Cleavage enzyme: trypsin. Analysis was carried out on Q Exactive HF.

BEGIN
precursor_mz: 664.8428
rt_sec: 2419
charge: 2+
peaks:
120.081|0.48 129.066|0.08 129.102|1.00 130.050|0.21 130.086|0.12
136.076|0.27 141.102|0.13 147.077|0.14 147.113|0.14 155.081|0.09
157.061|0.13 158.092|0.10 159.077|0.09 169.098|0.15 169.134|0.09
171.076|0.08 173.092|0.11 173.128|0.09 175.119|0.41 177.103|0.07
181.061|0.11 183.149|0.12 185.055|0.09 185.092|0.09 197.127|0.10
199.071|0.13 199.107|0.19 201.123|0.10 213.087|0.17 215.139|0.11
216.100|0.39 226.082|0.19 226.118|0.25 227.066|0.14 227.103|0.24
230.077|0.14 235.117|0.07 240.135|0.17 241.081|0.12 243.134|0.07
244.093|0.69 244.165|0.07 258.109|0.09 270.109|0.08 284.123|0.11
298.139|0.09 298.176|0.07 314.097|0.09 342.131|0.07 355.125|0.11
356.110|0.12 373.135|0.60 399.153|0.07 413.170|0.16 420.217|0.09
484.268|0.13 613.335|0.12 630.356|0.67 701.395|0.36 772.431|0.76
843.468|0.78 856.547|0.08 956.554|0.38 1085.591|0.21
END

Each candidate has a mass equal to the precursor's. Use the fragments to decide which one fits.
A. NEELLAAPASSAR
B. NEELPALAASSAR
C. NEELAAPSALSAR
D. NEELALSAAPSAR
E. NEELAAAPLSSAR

E, sequence NEELAAAPLSSAR. Matched b and y ions per candidate: 7 for A, 7 for B, 8 for C, 7 for D and 10 for E.

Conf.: confident
Matched peaks:
| m/z | ion |
|---|---|
| 175.119 | y1 |
| 420.217 | y4 |
| 630.356 | y6 |
| 701.395 | y7 |
| 772.431 | y8 |
| 843.468 | y9 |
| 956.554 | y10 |
| 1085.591 | y11 |
| 244.093 | b2 |
| 373.135 | b3 |
| 158.092 | y1-NH3 |
| 613.335 | y6-NH3 |
| 226.082 | b2-H2O |
| 227.066 | b2-NH3 |
| 355.125 | b3-H2O |
| 356.110 | b3-NH3 |
| 216.100 | a2 |
| 141.102 | AP-CO internal |
| 159.077 | SA internal |
| 169.098 | AP internal |
| 173.128 | LS-CO internal |
| 201.123 | LS internal |
| 215.139 | EL-CO internal |
| 240.135 | AAP internal |
| 243.134 | EL internal |
| 298.176 | PLS internal |